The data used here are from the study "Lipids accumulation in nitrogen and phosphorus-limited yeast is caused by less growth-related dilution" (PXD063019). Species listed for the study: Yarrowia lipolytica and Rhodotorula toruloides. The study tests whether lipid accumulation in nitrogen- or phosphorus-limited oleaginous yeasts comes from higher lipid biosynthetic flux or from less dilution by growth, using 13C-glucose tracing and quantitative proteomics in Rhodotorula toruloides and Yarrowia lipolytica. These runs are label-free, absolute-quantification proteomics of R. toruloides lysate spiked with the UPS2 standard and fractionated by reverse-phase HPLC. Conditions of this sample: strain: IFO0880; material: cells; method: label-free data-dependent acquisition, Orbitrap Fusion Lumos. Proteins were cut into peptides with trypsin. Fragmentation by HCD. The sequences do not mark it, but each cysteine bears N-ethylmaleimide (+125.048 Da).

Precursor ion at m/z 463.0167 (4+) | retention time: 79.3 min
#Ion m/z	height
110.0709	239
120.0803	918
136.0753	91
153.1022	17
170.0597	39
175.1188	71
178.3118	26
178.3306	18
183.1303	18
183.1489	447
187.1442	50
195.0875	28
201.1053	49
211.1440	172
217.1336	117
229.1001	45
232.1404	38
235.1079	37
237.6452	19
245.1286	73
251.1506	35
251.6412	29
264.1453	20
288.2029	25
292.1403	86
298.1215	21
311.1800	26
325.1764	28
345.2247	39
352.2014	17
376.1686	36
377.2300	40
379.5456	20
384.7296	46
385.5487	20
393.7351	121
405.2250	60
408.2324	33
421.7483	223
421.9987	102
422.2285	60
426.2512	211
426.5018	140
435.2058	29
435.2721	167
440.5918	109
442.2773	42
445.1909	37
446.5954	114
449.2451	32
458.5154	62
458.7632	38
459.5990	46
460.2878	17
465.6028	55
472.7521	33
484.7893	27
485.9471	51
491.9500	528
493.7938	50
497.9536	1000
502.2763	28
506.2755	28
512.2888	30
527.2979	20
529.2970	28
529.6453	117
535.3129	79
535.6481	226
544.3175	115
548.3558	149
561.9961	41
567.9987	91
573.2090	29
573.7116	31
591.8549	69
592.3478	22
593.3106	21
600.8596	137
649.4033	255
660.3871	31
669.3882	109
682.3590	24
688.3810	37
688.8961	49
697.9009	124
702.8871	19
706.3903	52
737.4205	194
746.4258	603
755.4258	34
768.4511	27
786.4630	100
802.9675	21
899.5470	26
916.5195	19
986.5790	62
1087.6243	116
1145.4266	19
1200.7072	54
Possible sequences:
#1 FPLPGHLTSLHTLFLR (99%)
Modified residues: none | Intensity explained: 74% | Bonds covered: 15 of 15 | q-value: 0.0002 | Precursor neutral mass: 1848.038 Da | Stretches of unproven order: none
Fragment matches:
| m/z | ion |
|---|---|
| 497.9536 | y13^3+ |
| 120.0803 | imm(F) |
| 746.4258 | y13^2+ |
| 183.1489 | internal-PL-28 |
| 649.4033 | y5 |
| 110.0709 | imm(H) |
| 535.6481 | y14^3+ |
| 426.2512 | y15^4+ |
| 737.4205 | y13-18^2+ |
| 211.1440 | internal-PL |
| 435.2721 | y3 |
| 548.3558 | y4 |
| 426.5018 | y15^4+ iso1 |
| 600.8596 | y10^2+ |
| 697.9009 | y12^2+ |
| 393.7351 | y6^2+ |
| 217.1336 | a2 |
| 1087.6243 | y9 |
| 544.3175 | y9^2+ |
| 446.5954 | y11^3+ |
| 669.3882 | y11^2+ |
| 786.4630 | y6 |
| 567.9987 | y15^3+ |
| 292.1403 | internal-PGH |
| 535.3129 | y9-18^2+ |
| 245.1286 | b2 |
| 175.1188 | y1 |
| 591.8549 | y10-18^2+ |
| 458.5154 | prec-18^4+ |
| 986.5790 | y8 |
| 405.2250 | internal-LPGH |
| 465.6028 | y12^3+ |
| 1200.7072 | y10 |
| 493.7938 | y8^2+ |
| 688.8961 | y12-18^2+ |
| 384.7296 | y6-18^2+ |
| 458.7632 | prec-17^4+ |
| 251.1506 | internal-HL |
| 660.3871 | y11-18^2+ |
| 512.2888 | b5 |
| 502.2763 | internal-PLPGH |
| 325.1764 | b6^2+ |
| 506.2755 | internal-PGHLT |
| 195.0875 | internal-GH |
| 768.4511 | y6-18 |
| 484.7893 | y8-18^2+ |
| 899.5470 | y7 |
| 288.2029 | y2 |
| 592.3478 | y10-17^2+ |
| 802.9675 | y14^2+ |
| 352.2014 | internal-HLT |